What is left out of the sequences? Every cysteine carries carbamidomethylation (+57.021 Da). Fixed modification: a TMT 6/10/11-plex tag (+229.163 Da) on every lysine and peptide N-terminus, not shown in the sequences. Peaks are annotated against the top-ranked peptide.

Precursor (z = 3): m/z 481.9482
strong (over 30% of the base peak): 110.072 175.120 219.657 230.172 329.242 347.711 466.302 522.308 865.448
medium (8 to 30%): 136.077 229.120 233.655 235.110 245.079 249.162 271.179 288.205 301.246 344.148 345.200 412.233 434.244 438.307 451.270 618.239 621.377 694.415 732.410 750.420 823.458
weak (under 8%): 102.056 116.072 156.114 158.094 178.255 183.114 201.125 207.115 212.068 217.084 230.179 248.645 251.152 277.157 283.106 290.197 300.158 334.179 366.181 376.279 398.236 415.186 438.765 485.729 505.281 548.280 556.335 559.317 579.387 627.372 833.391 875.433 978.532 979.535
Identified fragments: 175.120 = y1 +R, 288.205 = y2 +I, 451.270 = y3 +Y, 522.308 = y4 +A, 621.377 = y5 +V, 750.420 = y6 +E, 865.448 = y7 +D, 978.532 = y8 +L, 329.242 = b1 +V, 466.302 = b2 +H, 233.655 = b2++, 579.387 = b3 +L, 290.197 = b3++, 694.415 = b4 +D, 347.711 = b4++, 823.458 = b5 +E, 412.233 = b5++, 158.094 = y1-NH3, 271.179 = y2-NH3, 434.244 = y3-NH3, 505.281 = y4-NH3, 732.410 = y6-H2O, 301.246 = a1, 438.307 = a2, 201.125 = int(LD-CO), 207.115 = int(AY-CO), 217.084 = int(DE-CO), 229.120 = int(LD), 235.110 = int(AY), 245.079 = int(DE), 249.162 = int(YI-CO), 251.152 = int(HL), 277.157 = int(YI), 300.158 = int(EVA), 334.179 = int(VAY), 344.148 = int(DEV), 366.181 = int(HLD), 415.186 = int(DEVA), 102.056 = immonium E, 110.072 = immonium H, 136.077 = immonium Y, 230.172 = cleaved tag, 979.535 = y8 isotope
Likeliest peptide: VHLDEVAYIR
Certainty: secure, 99%
Formula: C63[13C]4H107N16[15N]O18 | Precursor error: +9.9 ppm | Cleavages seen: 9 of 9 | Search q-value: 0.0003 | Protein match: Transcriptional repressor NrdR (nrdR, B8G0R5) | Position in protein: 117-126 | Neutral mass: 1442.823 Da

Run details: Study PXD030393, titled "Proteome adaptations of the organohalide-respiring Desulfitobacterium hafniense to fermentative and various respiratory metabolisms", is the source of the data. The sample is from Desulfitobacterium hafniense DCB-2. Conditions of this sample: strain: DCB-2; material: cells; extract: OFF-Gel peptide fraction; fraction: 05. The protease here was trypsin. MS/MS on Orbitrap Fusion Lumos, fragmentation by HCD.